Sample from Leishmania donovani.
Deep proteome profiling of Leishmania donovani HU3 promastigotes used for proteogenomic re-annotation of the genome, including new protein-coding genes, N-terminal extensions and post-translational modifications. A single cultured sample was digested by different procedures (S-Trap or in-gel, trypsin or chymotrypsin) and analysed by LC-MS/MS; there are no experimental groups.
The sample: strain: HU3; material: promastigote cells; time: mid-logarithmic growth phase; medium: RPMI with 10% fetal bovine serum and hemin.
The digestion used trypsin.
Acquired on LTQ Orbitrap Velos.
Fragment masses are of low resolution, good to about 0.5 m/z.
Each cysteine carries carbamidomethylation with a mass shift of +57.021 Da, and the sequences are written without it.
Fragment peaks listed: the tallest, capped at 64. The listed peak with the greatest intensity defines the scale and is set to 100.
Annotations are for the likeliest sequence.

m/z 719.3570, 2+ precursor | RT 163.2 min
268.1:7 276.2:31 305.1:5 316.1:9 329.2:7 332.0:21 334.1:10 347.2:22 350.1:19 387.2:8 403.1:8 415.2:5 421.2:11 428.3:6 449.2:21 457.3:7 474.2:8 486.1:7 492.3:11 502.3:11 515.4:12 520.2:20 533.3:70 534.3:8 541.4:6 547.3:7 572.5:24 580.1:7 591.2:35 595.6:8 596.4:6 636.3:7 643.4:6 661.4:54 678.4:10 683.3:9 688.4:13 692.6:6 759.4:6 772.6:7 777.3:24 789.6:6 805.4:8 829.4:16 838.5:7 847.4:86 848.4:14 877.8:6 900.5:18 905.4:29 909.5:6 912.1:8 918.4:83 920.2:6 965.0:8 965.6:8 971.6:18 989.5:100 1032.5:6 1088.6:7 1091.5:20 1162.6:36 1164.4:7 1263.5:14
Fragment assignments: 276.2 is y(2); 347.2 is y(3); 533.3 is y(4); 661.4 is y(5); 847.4 is y(6); 918.4 is y(7); 989.5 is y(8); 1088.6 is y(9); 350.1 is b(3); 449.2 is b(4); 520.2 is b(5); 591.2 is b(6); 777.3 is b(7); 905.4 is b(8); 1091.5 is b(9); 1162.6 is b(10); 1263.5 is b(11); 329.2 is y(3)-H2O; 515.4 is y(4)-H2O; 643.4 is y(5)-H2O; 829.4 is y(6)-H2O; 415.2 is y(6)-H2O²⁺; 900.5 is y(7)-H2O; 971.6 is y(8)-H2O; 332.0 is b(3)-H2O; 502.3 is b(5)-H2O; 759.4 is b(7)-H2O; 421.2 is a(4); 492.3 is a(5); 534.3 is y(4)+i; 848.4 is y(6)+i
Sequence: DSFVAAWQWATR
Assignment confidence: secure
Next best: none in contention
Molecular formula: C67H92N18O18
Calculated mass: 1436.6837 Da
Bonds covered: 9 of 11
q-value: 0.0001
Observed mass: 1436.699 Da